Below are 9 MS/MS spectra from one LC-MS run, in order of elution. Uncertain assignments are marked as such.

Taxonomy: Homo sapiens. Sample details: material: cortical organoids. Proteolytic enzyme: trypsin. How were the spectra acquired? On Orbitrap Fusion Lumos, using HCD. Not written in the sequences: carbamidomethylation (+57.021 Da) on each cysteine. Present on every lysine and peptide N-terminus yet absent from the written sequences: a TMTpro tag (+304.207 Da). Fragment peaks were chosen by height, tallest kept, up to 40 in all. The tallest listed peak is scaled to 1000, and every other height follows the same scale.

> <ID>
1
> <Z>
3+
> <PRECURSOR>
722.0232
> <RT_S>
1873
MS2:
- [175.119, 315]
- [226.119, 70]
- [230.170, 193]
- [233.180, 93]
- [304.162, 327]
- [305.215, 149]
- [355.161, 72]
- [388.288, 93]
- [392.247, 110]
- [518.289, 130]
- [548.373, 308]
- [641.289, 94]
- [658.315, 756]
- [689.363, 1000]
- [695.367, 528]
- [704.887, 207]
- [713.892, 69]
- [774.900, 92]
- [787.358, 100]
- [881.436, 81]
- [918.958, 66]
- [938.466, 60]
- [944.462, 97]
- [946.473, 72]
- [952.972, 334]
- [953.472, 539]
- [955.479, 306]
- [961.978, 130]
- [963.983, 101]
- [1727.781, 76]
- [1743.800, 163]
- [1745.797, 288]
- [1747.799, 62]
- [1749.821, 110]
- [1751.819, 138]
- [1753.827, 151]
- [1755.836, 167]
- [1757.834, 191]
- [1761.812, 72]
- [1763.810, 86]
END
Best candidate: SGS(ph)GGGSAKEPQEER
Match probability: 85%
Modifications: phosphorylation on S3 | Theoretical neutral mass: 2163.0454 Da | Intensity explained: 30% | Bond coverage: 6 of 14
Fragment matches:
- y1, 175.12
- y2, 304.16
- y5, 658.32
- y6, 787.36
- y12²⁺, 774.90
- b1, 392.25
- y5-NH3, 641.29
- b3-H3PO4, 518.29
- b10-H3PO4²⁺, 704.89
- int PQ, 226.12
- int EPQ, 355.16
- intact tag, 305.22

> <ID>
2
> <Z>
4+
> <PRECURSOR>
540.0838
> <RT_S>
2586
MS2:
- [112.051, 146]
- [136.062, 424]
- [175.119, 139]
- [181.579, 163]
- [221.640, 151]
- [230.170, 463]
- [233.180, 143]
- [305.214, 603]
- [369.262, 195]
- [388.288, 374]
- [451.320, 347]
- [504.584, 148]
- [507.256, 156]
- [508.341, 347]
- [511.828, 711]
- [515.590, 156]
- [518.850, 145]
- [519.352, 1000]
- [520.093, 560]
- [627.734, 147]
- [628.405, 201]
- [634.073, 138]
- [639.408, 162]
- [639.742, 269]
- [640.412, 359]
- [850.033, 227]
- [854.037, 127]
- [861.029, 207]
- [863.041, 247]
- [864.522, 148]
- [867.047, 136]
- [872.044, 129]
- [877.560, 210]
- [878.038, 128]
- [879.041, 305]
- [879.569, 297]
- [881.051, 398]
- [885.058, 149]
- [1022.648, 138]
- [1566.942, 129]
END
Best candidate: KTTT(ph)PKGK
Match probability: 70%
Other possibilities: KTT(ph)TPKGK - 20%; KT(ph)TTPKGK - 10%
Fragment matches (top candidate):
- y1, 451.32
- y2, 508.34
- y4²⁺, 519.35
- b1²⁺, 369.26
- b4-H3PO4, 1022.65
- b4-H3PO4²⁺, 511.83
- precursor-H3PO4⁴⁺, 515.59
- intact tag, 305.21

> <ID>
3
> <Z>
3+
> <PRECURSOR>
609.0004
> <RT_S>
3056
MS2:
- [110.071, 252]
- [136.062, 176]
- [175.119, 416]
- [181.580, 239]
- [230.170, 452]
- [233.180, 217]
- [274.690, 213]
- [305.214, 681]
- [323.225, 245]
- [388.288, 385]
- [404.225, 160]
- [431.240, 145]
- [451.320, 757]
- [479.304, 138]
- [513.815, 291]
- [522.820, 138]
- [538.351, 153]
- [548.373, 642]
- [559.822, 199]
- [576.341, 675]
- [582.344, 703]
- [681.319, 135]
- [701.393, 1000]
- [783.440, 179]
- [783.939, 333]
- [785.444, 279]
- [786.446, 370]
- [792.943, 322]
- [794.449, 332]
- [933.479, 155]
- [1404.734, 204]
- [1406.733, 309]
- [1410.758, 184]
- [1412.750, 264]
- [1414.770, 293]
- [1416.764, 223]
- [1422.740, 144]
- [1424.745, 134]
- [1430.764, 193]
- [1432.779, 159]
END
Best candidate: GKYS(ph)PTVQTR
Match probability: 99%
Modifications: phosphorylation on S4 | Theoretical neutral mass: 1823.9792 Da | Intensity explained: 30% | Bond coverage: 4 of 9
Fragment matches:
- y1, 175.12
- y3, 404.23
- y6, 701.39
- b3²⁺, 479.30
- y8-H3PO4, 933.48
- b4-H3PO4²⁺, 513.82
- b7-NH3, 1404.73
- precursor-H3PO4³⁺, 576.34
- intact tag, 305.21

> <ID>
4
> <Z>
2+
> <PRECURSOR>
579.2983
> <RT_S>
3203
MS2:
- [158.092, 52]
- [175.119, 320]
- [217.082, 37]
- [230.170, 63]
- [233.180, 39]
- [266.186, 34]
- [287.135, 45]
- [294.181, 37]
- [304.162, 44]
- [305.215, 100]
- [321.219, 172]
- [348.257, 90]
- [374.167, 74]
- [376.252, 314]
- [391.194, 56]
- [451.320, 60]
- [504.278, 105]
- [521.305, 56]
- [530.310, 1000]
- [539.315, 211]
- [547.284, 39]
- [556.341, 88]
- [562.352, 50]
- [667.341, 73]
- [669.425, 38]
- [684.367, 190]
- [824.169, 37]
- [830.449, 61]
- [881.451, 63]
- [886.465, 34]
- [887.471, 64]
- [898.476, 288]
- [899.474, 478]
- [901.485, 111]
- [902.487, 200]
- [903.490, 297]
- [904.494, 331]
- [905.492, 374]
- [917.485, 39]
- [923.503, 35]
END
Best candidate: APT(ph)ISER
Match probability: 99%
Modifications: phosphorylation on T3 | Theoretical neutral mass: 1156.5814 Da | Intensity explained: 44% | Bond coverage: 5 of 6
Fragment matches:
- y1, 175.12
- y2, 304.16
- y3, 391.19
- y4, 504.28
- b1, 376.25
- y1-NH3, 158.09
- y2-NH3, 287.14
- y3-NH3, 374.17
- y6-H3PO4, 684.37
- b3-H3PO4, 556.34
- b4-H3PO4, 669.43
- a1, 348.26
- precursor-H3PO4²⁺, 530.31
- int SE, 217.08
- intact tag, 305.22

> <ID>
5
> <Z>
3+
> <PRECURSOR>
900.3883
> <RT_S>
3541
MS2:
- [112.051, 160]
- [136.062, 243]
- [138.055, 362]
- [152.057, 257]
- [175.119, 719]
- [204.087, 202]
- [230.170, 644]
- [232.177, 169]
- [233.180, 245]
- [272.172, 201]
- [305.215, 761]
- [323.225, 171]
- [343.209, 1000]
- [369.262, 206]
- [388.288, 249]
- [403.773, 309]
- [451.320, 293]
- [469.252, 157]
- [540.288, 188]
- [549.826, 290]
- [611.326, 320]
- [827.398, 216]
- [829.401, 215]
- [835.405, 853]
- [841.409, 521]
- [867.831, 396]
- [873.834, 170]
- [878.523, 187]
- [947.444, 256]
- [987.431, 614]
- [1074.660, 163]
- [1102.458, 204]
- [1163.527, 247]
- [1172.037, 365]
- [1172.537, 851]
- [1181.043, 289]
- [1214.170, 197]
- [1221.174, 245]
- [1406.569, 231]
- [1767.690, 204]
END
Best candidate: KS(ph)YESSEDCSEAAGS(ph)PAR
Match probability: 98%
Modifications: phosphorylation on S2 and phosphorylation on S15 | Theoretical neutral mass: 2698.1480 Da | Intensity explained: 37% | Bond coverage: 3 of 17
Fragment matches:
- y1, 175.12
- y3, 343.21
- b1²⁺, 369.26
- y5-H3PO4, 469.25
- y6-H3PO4, 540.29
- y7-H3PO4, 611.33
- y9-H3PO4, 827.40
- y10-H3PO4, 987.43
- y11-H3PO4, 1102.46
- b2-H3PO4²⁺, 403.77
- b4-H3PO4²⁺, 549.83
- intact tag, 305.22

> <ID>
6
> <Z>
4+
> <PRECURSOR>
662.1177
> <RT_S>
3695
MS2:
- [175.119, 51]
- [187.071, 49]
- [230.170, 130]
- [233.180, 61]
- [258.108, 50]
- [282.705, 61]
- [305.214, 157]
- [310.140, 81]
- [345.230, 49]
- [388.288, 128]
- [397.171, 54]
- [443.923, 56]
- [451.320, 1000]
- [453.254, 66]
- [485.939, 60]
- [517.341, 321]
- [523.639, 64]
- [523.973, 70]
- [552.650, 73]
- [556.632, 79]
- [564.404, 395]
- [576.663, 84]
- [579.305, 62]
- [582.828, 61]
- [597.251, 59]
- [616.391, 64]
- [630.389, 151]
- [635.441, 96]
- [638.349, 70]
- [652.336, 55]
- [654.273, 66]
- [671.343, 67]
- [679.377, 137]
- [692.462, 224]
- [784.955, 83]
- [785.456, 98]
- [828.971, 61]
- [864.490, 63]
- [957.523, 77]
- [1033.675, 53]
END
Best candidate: RKAS(ph)PEPPDSAEGALK
Match probability: 90%
Modifications: phosphorylation on S4 | Theoretical neutral mass: 2644.4407 Da | Intensity explained: 68% | Bond coverage: 5 of 15
Fragment matches:
- y1, 451.32
- y2, 564.40
- y2²⁺, 282.71
- y3, 635.44
- y4, 692.46
- b6²⁺, 679.38
- b6³⁺, 453.25
- b4-H3PO4, 1033.68
- b4-H3PO4²⁺, 517.34
- b6-H3PO4²⁺, 630.39
- b9-H3PO4²⁺, 784.96
- int EG, 187.07
- int AEG, 258.11
- int PPD, 310.14
- int PPDS, 397.17
- int PPDSAE, 597.25
- int KAS(ph), 671.34
- intact tag, 305.21
- b9-H3PO4²⁺ 13C, 785.46

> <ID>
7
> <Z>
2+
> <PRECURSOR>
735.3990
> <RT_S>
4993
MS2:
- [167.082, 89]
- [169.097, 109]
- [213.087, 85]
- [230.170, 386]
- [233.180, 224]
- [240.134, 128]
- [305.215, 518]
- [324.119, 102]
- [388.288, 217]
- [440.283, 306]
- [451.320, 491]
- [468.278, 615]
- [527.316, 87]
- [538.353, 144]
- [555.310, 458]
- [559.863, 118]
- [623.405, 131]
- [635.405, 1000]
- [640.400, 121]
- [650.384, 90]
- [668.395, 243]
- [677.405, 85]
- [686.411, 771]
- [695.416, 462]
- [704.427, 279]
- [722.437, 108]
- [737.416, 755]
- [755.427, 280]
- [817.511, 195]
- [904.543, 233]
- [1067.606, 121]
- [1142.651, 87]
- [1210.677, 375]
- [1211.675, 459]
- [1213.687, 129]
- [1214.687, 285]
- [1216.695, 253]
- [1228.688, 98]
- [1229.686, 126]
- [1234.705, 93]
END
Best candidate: YSLS(ph)PSK
Match probability: 99%
Modifications: phosphorylation on S4 | Theoretical neutral mass: 1468.7824 Da | Intensity explained: 58% | Bond coverage: 6 of 6
Fragment matches:
- y1, 451.32
- y2, 538.35
- y3, 635.41
- b1, 468.28
- b2, 555.31
- b3, 668.40
- y4-H3PO4, 704.43
- y5-H3PO4, 817.51
- y6-H3PO4, 904.54
- b3-H2O, 650.38
- b4-H3PO4, 737.42
- a1, 440.28
- a2, 527.32
- a3, 640.40
- precursor-H3PO4²⁺, 686.41
- intact tag, 305.22

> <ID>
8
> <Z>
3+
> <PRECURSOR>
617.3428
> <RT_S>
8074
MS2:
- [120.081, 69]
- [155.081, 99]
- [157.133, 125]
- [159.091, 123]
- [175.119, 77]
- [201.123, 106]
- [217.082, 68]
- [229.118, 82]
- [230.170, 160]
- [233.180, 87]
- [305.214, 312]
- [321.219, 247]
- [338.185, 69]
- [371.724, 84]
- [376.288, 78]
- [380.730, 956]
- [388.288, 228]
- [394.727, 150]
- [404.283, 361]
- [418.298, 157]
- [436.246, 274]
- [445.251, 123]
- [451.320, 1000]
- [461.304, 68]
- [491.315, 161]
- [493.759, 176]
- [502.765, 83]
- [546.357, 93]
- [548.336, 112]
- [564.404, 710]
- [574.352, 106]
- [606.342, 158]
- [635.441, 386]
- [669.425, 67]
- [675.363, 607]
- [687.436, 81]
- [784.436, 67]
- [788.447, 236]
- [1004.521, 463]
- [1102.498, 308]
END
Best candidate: VSDS(ph)LTDLALK
Match probability: 99%
Modifications: phosphorylation on S4 | Theoretical neutral mass: 1849.0095 Da | Intensity explained: 56% | Bond coverage: 7 of 10
Fragment matches:
- y1, 451.32
- y2, 564.40
- y3, 635.44
- b1, 404.28
- b2, 491.32
- b3, 606.34
- b7, 1102.50
- b4-H3PO4, 675.36
- b5-H3PO4, 788.45
- b7-H3PO4, 1004.52
- a1, 376.29
- int DL-CO, 201.12
- int TD, 217.08
- int DL, 229.12
- intact tag, 305.21

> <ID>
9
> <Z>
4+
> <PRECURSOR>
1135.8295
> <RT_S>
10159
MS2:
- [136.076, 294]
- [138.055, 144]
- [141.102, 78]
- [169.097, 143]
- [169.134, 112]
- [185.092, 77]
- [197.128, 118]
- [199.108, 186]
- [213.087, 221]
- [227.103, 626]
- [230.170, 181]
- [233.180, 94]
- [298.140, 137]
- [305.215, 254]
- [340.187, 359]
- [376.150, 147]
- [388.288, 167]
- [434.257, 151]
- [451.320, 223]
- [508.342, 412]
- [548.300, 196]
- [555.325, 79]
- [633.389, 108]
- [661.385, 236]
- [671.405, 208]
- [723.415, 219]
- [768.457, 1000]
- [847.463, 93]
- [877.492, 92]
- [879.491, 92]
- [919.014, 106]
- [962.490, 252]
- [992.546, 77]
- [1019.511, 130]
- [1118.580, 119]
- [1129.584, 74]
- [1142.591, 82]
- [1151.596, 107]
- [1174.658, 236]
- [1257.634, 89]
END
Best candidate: ENIWDGVTTKTFCGT(ph)PDYIAPEIIAYQPYGK
Match probability: 35%
Other possibilities: ENIWDGVTTKTFCGTPDYIAPEIIAY(ph)QPYGK - 20%; ENIWDGVT(ph)TKTFCGTPDYIAPEIIAYQPYGK - 10%; ENIWDGVTT(ph)KTFCGTPDYIAPEIIAYQPYGK - 10%
Fragment matches (top candidate):
- y1, 451.32
- y2, 508.34
- y3, 671.41
- y4, 768.46
- b1, 434.26
- b2, 548.30
- b3, 661.39
- b4, 847.46
- b5, 962.49
- b6, 1019.51
- b7, 1118.58
- y5-NH3, 879.49
- b12-NH3²⁺, 992.55
- a3, 633.39
- int AP-CO, 141.10
- int AP, 169.10
- int PD-CO, 185.09
- int PE-CO, 199.11
- int PD, 213.09
- int PE, 227.10
- int APE, 298.14
- int PEI, 340.19
- int PDY, 376.15
- Imm-Y, 136.08
- intact tag, 305.22